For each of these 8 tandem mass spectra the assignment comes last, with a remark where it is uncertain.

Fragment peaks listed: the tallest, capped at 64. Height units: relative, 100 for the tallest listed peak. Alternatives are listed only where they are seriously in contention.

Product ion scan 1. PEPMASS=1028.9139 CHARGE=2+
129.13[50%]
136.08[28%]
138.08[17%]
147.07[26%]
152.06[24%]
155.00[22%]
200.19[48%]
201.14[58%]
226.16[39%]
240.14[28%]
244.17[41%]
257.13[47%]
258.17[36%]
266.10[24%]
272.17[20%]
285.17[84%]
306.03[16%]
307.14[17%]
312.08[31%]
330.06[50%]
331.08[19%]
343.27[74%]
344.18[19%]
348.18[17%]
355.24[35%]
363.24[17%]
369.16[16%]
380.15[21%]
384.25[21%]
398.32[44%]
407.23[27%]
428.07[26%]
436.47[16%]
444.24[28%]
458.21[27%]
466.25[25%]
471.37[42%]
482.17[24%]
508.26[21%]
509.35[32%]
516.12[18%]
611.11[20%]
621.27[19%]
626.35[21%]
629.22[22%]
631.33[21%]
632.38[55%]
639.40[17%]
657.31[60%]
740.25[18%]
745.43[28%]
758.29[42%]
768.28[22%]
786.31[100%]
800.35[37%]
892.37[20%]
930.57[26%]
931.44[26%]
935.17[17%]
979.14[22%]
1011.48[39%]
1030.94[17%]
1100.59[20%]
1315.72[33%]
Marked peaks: -
Proposed peptide: none found

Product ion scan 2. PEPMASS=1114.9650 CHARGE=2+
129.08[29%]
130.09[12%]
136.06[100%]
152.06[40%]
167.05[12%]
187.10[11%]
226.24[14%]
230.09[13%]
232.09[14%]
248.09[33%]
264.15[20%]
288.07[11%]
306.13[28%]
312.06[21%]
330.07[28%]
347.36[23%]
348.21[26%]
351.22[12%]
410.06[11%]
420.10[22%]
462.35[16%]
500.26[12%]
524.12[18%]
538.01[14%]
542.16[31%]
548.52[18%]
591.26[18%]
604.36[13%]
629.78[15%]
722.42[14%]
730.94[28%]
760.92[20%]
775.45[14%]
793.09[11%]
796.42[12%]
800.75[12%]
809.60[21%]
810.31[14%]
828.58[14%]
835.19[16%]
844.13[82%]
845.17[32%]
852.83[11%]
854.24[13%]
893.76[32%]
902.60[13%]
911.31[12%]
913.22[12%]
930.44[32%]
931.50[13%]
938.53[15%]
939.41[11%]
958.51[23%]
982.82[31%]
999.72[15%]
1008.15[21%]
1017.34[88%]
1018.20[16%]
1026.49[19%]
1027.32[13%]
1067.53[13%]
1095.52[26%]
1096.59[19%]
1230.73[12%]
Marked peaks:
- y2 +TK, 248.09
- y3 +V, 347.36
- y4 +D, 462.35
- y5 +E, 591.26
- y1-H2O, 129.08
- y2-H2O, 230.09
- y7-H3PO4, 775.45
- y8-H3PO4, 938.53
- b2-H3PO4, 167.05
- b3-H3PO4, 264.15
- b4-H3PO4, 420.10
- b4-H2O, 500.26
- b6-H3PO4, 604.36
- b10-H3PO4, 958.51
- b11-H3PO4, 1095.52
- b11-H3PO4^2, 548.52
- y17^2 or y18-H3PO4^2, 982.82
- imm(Y), 136.06
- y8-H3PO4 M+1, 939.41
- b11-H3PO4 M+1, 1096.59
Proposed peptide: S[+79.9663]PPRPSPGSLHYS[+79.9663]DEDVTK 75%; alternatively S[+79.9663]PPRPSPGSLHYSDEDVT[+79.9663]K 20%
The doubt is over which residue is modified.

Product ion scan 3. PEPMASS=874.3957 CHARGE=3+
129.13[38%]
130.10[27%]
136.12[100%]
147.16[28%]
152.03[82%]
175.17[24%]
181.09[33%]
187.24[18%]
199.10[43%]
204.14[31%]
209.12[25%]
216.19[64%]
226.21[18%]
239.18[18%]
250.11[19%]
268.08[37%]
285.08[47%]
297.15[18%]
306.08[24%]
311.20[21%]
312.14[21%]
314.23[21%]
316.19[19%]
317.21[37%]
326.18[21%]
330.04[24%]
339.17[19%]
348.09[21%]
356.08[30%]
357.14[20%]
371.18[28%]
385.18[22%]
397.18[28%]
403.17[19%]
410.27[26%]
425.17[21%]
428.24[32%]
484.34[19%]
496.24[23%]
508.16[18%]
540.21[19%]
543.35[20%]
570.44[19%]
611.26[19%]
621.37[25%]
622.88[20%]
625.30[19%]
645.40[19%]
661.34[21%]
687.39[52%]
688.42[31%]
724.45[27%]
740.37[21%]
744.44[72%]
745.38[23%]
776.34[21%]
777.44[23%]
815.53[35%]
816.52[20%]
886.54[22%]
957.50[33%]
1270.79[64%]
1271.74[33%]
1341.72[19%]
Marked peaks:
- y1 +K, 147.16
- y2 +G, 204.14
- y3 +L, 317.21
- y7, 687.39
- y8 +G, 744.44
- y9 +A, 815.53
- y10 +A, 886.54
- y11 +A, 957.50
- y14 +PSE, 1270.79
- y15 +A, 1341.72
- b2 +SQ, 216.19
- b7, 661.34
- b8 +D, 776.34
- y1-H2O, 129.13
- y4-H2O, 428.24
- b2-NH3, 199.10
- y7 M+1, 688.42
- y8 M+1, 745.38
- y9 M+1, 816.52
- y14 M+1, 1271.74
Proposed peptide: SQSASSIDVS[+79.9663]THAPSEAAAGPGSELGK 60%; alternatively SQSASSIDVST[+79.9663]HAPSEAAAGPGSELGK 30%; alternatively SQSASSIDVSTHAPS[+79.9663]EAAAGPGSELGK 10%
The doubt is over which residue is modified.

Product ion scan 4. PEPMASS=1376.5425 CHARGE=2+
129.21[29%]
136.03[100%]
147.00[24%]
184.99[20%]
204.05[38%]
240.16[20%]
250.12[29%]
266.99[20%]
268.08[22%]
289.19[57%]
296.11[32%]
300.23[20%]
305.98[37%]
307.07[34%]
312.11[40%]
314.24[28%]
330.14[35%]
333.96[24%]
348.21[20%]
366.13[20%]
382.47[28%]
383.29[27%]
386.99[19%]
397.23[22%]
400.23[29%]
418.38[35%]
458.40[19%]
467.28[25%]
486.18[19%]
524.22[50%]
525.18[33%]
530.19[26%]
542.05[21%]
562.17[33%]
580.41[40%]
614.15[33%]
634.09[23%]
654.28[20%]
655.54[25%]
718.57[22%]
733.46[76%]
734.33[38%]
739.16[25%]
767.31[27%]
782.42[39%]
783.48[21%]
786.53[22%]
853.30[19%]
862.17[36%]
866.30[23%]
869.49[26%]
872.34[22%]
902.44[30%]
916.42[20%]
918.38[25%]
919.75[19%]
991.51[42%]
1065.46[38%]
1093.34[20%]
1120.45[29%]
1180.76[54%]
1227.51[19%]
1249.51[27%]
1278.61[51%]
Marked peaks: -
Proposed peptide: unidentified

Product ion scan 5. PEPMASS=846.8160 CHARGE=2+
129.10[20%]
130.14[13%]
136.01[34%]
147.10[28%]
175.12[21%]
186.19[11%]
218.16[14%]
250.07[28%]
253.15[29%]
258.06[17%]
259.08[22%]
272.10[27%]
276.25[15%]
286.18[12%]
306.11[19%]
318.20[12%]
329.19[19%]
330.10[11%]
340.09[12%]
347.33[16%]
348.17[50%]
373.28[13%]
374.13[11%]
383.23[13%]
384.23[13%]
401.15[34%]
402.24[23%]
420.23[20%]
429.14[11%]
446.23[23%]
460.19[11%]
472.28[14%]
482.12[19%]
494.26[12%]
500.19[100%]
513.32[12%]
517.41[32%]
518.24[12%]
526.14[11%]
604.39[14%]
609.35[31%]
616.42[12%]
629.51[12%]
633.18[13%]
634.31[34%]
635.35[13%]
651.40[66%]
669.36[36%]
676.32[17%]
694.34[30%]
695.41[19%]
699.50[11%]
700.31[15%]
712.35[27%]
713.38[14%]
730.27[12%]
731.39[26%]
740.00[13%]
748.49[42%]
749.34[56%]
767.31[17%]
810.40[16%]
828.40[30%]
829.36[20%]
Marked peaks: -
Proposed peptide: no reliable match

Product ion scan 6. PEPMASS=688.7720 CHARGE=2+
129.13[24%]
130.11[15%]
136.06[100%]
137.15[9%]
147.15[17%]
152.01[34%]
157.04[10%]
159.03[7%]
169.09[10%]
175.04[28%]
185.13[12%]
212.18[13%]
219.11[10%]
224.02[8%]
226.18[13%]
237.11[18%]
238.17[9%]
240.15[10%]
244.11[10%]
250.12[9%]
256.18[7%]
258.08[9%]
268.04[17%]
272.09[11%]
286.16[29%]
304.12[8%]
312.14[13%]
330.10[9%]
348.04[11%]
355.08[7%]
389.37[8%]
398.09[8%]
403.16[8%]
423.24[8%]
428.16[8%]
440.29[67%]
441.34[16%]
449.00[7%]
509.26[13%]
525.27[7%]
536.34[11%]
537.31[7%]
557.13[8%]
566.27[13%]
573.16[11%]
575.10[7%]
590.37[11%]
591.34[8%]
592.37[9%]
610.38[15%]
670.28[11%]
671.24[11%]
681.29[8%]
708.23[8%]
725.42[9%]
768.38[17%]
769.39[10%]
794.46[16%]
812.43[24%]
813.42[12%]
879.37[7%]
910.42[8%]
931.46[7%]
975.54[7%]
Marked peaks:
- y4, 440.29
- y6 +TS[+79.9663], 708.23
- y8 +SD, 910.42
- b3 +DST, 304.12
- y1-H2O, 157.04
- y4-NH3, 423.24
- y5-H3PO4, 509.26
- y6-H3PO4, 610.38
- y7-H3PO4, 725.42
- y8-H3PO4, 812.43
- y9-H3PO4, 975.54
- b2-H2O, 185.13
- b3-H2O, 286.16
- b4-H2O, 449.00
- b5-H2O, 536.34
- y1 or a2, 175.04
- imm(Y), 136.06
- y4 M+1, 441.34
- y8-H3PO4 M+1, 813.42
Proposed peptide: DSTYSDTS[+79.9663]PPAR 95%
PTMs: phosphorylation on S8 | Molecular formula: C53H82N15O26P

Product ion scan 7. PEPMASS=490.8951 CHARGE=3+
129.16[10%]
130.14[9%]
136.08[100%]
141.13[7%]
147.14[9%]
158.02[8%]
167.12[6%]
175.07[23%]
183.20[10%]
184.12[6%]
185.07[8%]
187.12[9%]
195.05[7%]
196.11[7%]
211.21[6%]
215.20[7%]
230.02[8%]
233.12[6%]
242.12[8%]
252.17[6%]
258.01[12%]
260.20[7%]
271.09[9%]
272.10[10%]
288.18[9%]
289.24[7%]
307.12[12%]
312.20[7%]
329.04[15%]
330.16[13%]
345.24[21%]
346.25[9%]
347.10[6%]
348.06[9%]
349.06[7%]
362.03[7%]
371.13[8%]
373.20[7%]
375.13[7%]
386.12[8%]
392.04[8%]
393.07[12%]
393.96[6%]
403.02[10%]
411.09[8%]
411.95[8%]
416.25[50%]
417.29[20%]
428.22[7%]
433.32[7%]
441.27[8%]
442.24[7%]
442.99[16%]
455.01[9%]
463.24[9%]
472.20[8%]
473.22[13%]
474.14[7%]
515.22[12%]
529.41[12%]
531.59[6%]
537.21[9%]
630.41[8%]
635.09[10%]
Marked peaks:
- y1 +R, 175.07
- y2 +L, 288.18
- y3 +G, 345.24
- y4 +A, 416.25
- y5 +L, 529.41
- y6 +T, 630.41
- y7^2 +D, 373.20
- b4-H3PO4, 386.12
- b5-H3PO4, 515.22
Proposed peptide: GS[+79.9663]MQELDTLAGLR 98%
PTMs: phosphorylation on S2 | Molecular formula: C57H100N17O24PS

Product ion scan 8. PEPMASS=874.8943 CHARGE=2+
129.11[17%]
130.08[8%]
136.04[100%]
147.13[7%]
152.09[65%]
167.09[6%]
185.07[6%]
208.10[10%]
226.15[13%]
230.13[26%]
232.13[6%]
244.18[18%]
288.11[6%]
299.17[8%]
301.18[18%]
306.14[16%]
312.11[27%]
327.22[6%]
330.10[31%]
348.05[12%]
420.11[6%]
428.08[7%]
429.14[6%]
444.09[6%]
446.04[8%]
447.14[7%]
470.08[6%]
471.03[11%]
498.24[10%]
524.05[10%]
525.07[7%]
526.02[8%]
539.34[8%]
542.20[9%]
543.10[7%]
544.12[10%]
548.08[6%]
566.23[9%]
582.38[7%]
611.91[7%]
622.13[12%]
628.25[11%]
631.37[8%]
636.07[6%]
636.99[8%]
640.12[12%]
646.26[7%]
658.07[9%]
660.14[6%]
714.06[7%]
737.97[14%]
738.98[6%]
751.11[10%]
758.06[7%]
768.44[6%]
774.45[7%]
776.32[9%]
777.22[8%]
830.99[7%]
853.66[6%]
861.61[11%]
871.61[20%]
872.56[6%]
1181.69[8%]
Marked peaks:
- y1 +K, 147.13
- y2 +P, 244.18
- b2 +TQ, 230.13
- b3 +A, 301.18
- y1-H2O, 129.11
- y2-H2O, 226.15
- y3-H3PO4, 327.22
- y7-H3PO4, 774.45
- y8-H3PO4, 871.61
- y11-H3PO4^2, 611.91
- a6, 498.24
Proposed peptide: TQAAGPSS[+79.9663]PPRPPT[+79.9663]PK 65%; alternatively TQAAGPS[+79.9663]SPPRPPT[+79.9663]PK 25%; alternatively TQAAGPS[+79.9663]S[+79.9663]PPRPPTPK 10%
The doubt is over which residue is modified.

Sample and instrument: This sample is of Mus musculus origin. Mass spectrometer used: Orbitrap Fusion Lumos. Expect fragment mass errors of up to 0.5 m/z.